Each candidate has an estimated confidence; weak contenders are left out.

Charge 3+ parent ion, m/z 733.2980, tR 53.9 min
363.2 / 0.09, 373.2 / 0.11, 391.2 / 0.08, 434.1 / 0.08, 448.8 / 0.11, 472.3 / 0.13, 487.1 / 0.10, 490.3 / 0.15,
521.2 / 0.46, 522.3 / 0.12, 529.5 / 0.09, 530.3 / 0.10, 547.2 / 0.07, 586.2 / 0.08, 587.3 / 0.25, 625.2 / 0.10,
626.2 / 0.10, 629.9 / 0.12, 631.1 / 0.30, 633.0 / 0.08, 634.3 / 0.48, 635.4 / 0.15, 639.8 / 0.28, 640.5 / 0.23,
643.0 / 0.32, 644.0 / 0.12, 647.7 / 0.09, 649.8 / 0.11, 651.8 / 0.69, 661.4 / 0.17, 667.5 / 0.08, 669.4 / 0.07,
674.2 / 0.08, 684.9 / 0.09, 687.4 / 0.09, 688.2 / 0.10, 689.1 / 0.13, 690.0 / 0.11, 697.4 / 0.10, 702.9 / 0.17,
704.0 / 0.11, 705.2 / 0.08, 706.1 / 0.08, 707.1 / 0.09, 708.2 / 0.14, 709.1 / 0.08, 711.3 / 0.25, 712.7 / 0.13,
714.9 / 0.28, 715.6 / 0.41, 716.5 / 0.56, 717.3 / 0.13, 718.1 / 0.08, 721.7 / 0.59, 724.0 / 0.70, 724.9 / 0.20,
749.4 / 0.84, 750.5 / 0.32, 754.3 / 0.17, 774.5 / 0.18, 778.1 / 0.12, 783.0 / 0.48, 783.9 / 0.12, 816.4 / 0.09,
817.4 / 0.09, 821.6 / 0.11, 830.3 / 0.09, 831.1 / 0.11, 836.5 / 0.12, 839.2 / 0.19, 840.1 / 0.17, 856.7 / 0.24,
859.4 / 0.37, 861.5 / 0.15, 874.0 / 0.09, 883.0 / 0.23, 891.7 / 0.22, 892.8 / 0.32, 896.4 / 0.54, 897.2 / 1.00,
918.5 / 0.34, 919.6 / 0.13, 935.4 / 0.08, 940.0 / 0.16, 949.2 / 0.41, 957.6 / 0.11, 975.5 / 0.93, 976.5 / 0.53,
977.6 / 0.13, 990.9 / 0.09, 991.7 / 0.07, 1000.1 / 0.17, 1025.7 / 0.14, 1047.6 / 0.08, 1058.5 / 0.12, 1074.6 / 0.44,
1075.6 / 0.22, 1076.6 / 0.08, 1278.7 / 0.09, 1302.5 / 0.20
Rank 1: DGENAFHDGDDEFDLSDTAK
Probability: 99%
Alternative assignments: none in contention
Modified residues: none | Chemical formula: C91H128N24O40 | Theoretical neutral mass: 2196.8720 Da | Error: +0.1 ppm | Bonds covered: 11 of 19 | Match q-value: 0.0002 | From protein: Glutamine synthetase (glnA, P43386) | Protein positions: 264-283 | Measured neutral mass: 2196.872 Da
Peak labels: y4 434.1, y8^2 448.8, b9^2 472.3, b5 487.1, y5 521.2, y5+i 522.3, b11^2 587.3, y17^3 633.0, y6 634.3, y6+i 635.4, b12^2 651.8, y7 749.4, y7+i 750.5, y14^2 or b14^2 783.0, b16-H2O^2 874.0, b16^2 or y16-H2O^2 883.0, y8 896.4, y17^2 949.2, b18^2 990.9, b10 1058.5, b12 1302.5

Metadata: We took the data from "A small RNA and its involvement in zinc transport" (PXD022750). Taxonomy: Haloferax volcanii. Experimental condition: strain: H66; genotype: wild type; material: cells; extract: cytosolic fraction; medium: Hv-Ca medium with uracil; time: exponential phase (OD650 0.6-0.74). Cleaved with trypsin. Tandem mass spectra were obtained on LTQ Orbitrap Velos by means of CID fragmentation. The fragment scans are low resolution (about ±0.5 m/z).